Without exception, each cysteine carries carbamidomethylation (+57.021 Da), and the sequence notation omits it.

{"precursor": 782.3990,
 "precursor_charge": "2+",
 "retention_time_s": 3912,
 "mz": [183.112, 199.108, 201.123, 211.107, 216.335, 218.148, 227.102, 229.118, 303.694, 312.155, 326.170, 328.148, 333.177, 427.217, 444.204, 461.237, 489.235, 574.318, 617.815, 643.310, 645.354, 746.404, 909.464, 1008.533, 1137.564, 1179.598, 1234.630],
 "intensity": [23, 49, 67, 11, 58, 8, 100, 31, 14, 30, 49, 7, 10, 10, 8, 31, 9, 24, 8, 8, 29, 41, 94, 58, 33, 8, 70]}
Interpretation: EVTPEVYTAIQDAK (99%)
PTMs: none | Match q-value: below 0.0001 | Organism: Streptococcus mutans | Precursor neutral mass: 1562.783 Da | Residues whose order the peaks leave open: E1-V2, A13-K14
Assignments:
218.15 y2
333.18 y3
461.24 y4
574.32 y5
645.35 y6
746.40 y7
909.46 y8
1008.53 y9
1137.56 y10
1234.63 y11
617.82 y11 2+
229.12 b2
427.22 b4
444.20 y4-NH3
211.11 b2-H2O
312.16 b3-H2O
201.12 a2
199.11 int(TP)
227.10 int(PE)
326.17 int(PEV)
328.15 int(TPE)
489.24 int(PEVY)

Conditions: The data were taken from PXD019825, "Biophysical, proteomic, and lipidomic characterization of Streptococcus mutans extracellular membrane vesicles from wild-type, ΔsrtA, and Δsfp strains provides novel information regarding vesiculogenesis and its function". The sample material stems from Streptococcus mutans serotype C. Sample conditions: material: cytoplasmic membrane; medium: Terleckyj defined medium; genotype: sfp deletion. The peptides come from proteins digested with trypsin. Instrument = Q Exactive HF.